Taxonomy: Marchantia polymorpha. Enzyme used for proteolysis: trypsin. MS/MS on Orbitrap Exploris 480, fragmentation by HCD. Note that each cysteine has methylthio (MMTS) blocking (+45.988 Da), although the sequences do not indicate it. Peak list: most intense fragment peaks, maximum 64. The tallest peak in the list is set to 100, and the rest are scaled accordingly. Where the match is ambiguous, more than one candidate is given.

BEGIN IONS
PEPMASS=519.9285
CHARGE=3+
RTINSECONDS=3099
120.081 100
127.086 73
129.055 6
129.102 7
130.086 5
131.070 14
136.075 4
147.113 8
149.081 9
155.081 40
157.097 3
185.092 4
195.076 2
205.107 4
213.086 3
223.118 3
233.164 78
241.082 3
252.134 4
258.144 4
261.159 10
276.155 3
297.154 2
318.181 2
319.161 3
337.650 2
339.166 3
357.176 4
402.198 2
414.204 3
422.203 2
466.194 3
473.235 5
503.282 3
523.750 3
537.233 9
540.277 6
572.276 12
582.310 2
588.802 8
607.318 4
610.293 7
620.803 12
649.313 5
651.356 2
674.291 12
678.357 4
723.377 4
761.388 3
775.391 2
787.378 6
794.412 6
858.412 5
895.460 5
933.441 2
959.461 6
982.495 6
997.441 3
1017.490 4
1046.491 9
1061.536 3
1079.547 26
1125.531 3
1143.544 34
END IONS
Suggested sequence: FIGPPSTAIHAM[Oxidation]GDK
How sure: very strong, 99%
Elemental formula: C69H108N18O21S
Monoisotopic mass: 1556.7657 Da
Precursor error: -1.3 ppm
Intensity explained: 86%
Source protein: Methylcrotonoyl-CoA carboxylase subunit alpha, mitochondrial (AXG93_3437s1140, A0A176W0T2)
Peak identities: 120.081 is F immonium; 233.164 is a2; 127.086 is int(GP-CO); 155.081 is int(GP); 1143.544 is y11; 1079.547 is y11-CH4SO; 674.291 is y6; 572.276 is y11 2+; 620.803 is y12 2+; 261.159 is b2; 1046.491 is y10; 537.233 is y5; 147.113 is y1; 588.802 is y12-CH4SO 2+; 129.102 is y1-H2O; 610.293 is y6-CH4SO; 982.495 is y10-CH4SO; 794.412 is y8-CH4SO; 540.277 is y11-CH4SO 2+; 787.378 is y7; 959.461 is y9; 858.412 is y8; 130.086 is y1-NH3; 649.313 is y13 2+; 895.460 is y9-CH4SO; 473.235 is y5-CH4SO; 723.377 is y7-CH4SO; 252.134 is int(GPP); 185.092 is int(PS); 607.318 is int(PSTAIH); 357.176 is int(PSTA); 414.204 is y12 3+; 466.194 is y4; 523.750 is y10 2+; 1125.531 is y11-H2O; 339.166 is int(GPPS); 319.161 is y3; 157.097 is int(PS-CO); 402.198 is y4-CH4SO; 337.650 is y6 2+; 318.181 is b3